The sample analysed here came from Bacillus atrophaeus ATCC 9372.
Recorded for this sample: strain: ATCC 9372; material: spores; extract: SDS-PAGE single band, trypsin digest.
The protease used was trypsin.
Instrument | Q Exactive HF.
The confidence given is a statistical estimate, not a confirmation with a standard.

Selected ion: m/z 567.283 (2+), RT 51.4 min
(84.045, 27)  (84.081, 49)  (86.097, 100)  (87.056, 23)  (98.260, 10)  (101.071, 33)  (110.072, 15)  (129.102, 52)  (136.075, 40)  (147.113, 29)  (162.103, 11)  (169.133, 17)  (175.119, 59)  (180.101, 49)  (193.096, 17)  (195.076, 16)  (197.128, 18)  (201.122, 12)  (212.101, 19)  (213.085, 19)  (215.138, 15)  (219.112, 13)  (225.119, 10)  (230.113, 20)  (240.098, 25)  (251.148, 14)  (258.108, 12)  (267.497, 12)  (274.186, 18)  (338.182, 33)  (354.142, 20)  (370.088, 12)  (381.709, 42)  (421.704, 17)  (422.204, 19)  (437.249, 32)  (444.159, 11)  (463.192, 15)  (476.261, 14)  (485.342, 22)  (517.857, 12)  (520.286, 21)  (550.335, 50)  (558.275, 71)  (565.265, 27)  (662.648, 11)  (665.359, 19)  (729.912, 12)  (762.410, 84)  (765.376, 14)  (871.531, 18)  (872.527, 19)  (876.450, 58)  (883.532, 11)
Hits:
  QENPDLYVR	very high, 99%
Chemical formula: C49H76N14O17
Theoretical neutral mass: 1132.5513 Da
Bonds covered: 7 of 8
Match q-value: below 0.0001
From protein: Urocanate hydratase (hutU, A0ABM5M2R1)
Protein's organism: Bacillus atrophaeus
Observed mass: 1132.551 Da
Fragment ions:
immonium L/I	86.10
y6	762.41
prec-H2O++	558.28
y1	175.12
y7	876.45
y4	550.34
y6++	381.71
immonium Y	136.08
a1	101.07
y3	437.25
immonium E-H2O	84.05
b2-H2O	240.10
immonium N	87.06
b3-H2O	354.14
a2	230.11
internal-PD	213.09
y5	665.36
internal-NP	212.10
y2	274.19
b2	258.11